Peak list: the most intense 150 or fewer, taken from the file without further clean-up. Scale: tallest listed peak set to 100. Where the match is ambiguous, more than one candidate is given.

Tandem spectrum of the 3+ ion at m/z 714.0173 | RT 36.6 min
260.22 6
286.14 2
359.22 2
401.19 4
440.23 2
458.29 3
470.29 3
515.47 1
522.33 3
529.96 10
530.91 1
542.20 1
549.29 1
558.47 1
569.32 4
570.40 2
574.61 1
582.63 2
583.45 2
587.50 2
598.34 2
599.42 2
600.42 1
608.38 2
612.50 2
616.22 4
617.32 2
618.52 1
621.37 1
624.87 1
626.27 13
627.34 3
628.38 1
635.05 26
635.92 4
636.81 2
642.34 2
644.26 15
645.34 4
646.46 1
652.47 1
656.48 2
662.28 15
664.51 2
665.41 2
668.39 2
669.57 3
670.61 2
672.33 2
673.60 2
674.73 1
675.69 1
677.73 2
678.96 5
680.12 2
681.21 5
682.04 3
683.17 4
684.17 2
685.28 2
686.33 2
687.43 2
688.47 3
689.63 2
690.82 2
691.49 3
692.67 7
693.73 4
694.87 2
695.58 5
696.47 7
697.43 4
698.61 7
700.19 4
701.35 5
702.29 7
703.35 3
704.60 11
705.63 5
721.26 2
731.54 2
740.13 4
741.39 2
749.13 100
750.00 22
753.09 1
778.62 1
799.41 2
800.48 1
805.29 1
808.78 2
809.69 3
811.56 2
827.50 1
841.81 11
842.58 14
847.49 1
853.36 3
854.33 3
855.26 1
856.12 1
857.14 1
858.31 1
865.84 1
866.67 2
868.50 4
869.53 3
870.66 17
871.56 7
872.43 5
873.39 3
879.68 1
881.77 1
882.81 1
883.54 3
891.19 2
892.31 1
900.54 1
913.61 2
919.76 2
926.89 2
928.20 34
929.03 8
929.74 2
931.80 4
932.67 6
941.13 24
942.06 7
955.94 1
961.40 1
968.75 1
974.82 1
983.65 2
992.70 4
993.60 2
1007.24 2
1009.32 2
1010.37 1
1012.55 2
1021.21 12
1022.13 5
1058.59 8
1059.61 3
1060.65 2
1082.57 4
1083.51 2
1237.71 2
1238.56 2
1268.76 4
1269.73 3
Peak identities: 260.22: y2, 1058.59: y9, 529.96: y9++, 1268.76: y11, 635.05: y11++, 749.13: y13++, 841.81: y14++, 870.66: y15++, 928.20: y16++, 662.28: y17+++, 1021.21: y18++, 286.14: b3, 401.19: b4, 458.29: b5, 644.26: b6, 1082.57: b10, 941.13: b17++, 645.34: b6 M+1, 1059.61: y9 M+1, 1083.51: b10 M+1, 1269.73: y11 M+1
Proposed peptides:
1) VGEN[Deamidated]GWPMPLPDDLKDDLK 0.99
Modifications: deamidation on N4; Mass error: +5.0 ppm; Explained intensity: 45%; Backbone bonds with an ion: 9 of 18; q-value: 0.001; Protein: Probable cytosol aminopeptidase (pepA, P9WHT3); Protein positions: 421-439; Organism: Mycobacterium tuberculosis; Precursor neutral mass: 2139.030 Da; Order not fixed by the main ion series: P7-M8, P9-L10, P11-D17, L18-K19

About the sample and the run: The sample was obtained from Mycobacterium tuberculosis variant bovis BCG. Sample details: strain: BCG; material: membrane vesicles; extract: SDS-PAGE in-gel tryptic digest. The digest was prepared with trypsin. Measurements were performed with LTQ Orbitrap Velos Pro as the instrument. Low-resolution MS/MS; allow 0.5 m/z on fragment masses.